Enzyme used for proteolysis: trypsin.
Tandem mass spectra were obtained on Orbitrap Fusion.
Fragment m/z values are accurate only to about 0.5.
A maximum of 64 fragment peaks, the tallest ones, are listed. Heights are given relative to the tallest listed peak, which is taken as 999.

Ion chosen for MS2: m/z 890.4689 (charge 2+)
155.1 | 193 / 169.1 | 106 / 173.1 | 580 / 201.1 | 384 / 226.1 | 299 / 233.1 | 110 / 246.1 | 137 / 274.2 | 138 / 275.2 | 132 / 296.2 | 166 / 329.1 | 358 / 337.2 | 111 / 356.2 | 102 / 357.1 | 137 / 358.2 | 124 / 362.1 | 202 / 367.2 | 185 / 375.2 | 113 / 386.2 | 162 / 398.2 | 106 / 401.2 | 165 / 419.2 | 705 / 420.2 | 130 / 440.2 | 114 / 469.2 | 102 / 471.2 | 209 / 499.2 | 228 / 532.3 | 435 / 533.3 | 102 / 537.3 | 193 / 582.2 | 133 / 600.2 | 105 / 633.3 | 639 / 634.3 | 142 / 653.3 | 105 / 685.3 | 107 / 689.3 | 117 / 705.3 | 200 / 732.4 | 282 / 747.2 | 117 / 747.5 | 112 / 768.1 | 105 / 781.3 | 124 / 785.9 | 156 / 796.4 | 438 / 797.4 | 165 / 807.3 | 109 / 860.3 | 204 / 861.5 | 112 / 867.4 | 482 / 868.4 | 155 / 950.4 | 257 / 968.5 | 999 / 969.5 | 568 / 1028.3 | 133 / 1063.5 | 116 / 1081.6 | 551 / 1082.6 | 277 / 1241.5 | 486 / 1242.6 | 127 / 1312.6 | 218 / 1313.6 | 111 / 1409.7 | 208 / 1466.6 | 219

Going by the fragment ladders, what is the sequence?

Precursor m/z 890.4689 at 2+ works out to 1778.923 Da neutral mass.

y series, C-terminal end first, starting from the mass of water plus a proton (19.018):
y2 275.2: +256.2 = tentatively K/Q + K/Q
y3 362.1: +86.9 = S
y4 419.2: +57.1 = G
y5 532.3: +113.1 = L/I
y6 633.3: +101.0 = T
y7 796.4: +163.1 = Y
y8 867.4: +71.0 = A
y9 968.5: +101.1 = T
y10 1081.6: +113.1 = L/I
y11 1241.5: +159.9 = C(+57.02)
y12 1312.6: +71.1 = A
y13 1409.7: +97.1 = P
y14 1466.6: +56.9 = G
Subtract the last y ion from the whole peptide (MH+): 313.3 = a gap, left open

From these steps alone: {313.3}GPAC[Carbamidomethyl]LTAYTLGS{256.2}. L = Leu or Ile.

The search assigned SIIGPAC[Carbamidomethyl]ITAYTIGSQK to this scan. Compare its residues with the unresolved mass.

313.3 = SII (calculated 313.200)
256.2 = QK (calculated 256.154)
Total: 1778.924 Da calculated, 1778.923 Da from the precursor.

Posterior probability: 0.99
Explained peaks: y2 +QK = 275.2, y3 +S = 362.1, y4 +G = 419.2, y5 +I = 532.3, y6 +T = 633.3, y7 +Y = 796.4, y8 +A = 867.4, y9 +T = 968.5, y10 +I = 1081.6, y11 +C[Carbamidomethyl] = 1241.5, y12 +A = 1312.6, y13 +P = 1409.7, y13(2+) = 705.3, y14 +G = 1466.6, b2 +SI = 201.1, y4-H2O = 401.2, y10-H2O = 1063.5, b3-H2O = 296.2, a2 = 173.1, a5 = 440.2, y4+i = 420.2, y5+i = 533.3, y6+i = 634.3, y7+i = 797.4, y8+i = 868.4, y9+i = 969.5, y10+i = 1082.6, y11+i = 1242.6, y12+i = 1313.6